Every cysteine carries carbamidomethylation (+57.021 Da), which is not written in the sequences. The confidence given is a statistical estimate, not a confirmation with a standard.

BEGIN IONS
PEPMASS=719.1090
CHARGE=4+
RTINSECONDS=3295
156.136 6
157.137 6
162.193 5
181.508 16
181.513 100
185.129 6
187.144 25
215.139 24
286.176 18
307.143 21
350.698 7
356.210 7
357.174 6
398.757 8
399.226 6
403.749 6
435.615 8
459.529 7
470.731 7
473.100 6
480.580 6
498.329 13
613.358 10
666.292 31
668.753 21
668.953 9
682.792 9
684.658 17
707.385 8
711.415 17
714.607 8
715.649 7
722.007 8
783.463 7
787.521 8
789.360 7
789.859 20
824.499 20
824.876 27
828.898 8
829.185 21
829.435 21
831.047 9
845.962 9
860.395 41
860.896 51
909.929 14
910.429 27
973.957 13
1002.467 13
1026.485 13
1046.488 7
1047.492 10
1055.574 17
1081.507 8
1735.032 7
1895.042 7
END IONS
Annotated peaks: [(307.14, "y2 +CK"), (666.29, "y5 +PFD"), (789.36, "y13^2"), (824.88, "y14^2 +A"), (860.40, "y15^2 +A"), (909.93, "y16^2 +V"), (973.96, "y17^2 +Q"), (1002.47, "y18^2 +G"), (1081.51, "y20^2 +AS"), (215.14, "b2 +TL"), (286.18, "b3 +A"), (498.33, "b5 +LV"), (613.36, "b6 +D"), (783.46, "b8 +VA"), (1055.57, "b11 +SGQ"), (187.14, "a2"), (714.61, "p-H2O^4"), (399.23, "int ALVD"), (860.90, "y15^2 isotope"), (910.43, "y16^2 isotope")]
Putative IDs:
* TLALVDVASGQVAATLEGHM[+15.9949]NLPFDCK	99%
Molecular formula: C124H201N33O41S2; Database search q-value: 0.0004; From protein: Nephrocystin 3-like N-terminal domain-containing protein (CHLRE_01g039500v5, A0A2K3E799); Position in protein: 1107-1133; Species: Chlamydomonas reinhardtii

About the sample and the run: This one is from Chlamydomonas reinhardtii. The study determines the structure of retrograde intraflagellar transport trains in Chlamydomonas cilia using cryo-electron tomography and in situ cross-linking mass spectrometry. Cilia from a temperature-sensitive dynein-2 mutant, shifted to the restrictive temperature to enrich retrograde trains, were cross-linked with DSSO during deciliation. Size-exclusion fractions of the digest were analysed by LC-MS in two independent preparations. Peptides were generated by digestion with trypsin. Data were collected on Orbitrap Eclipse.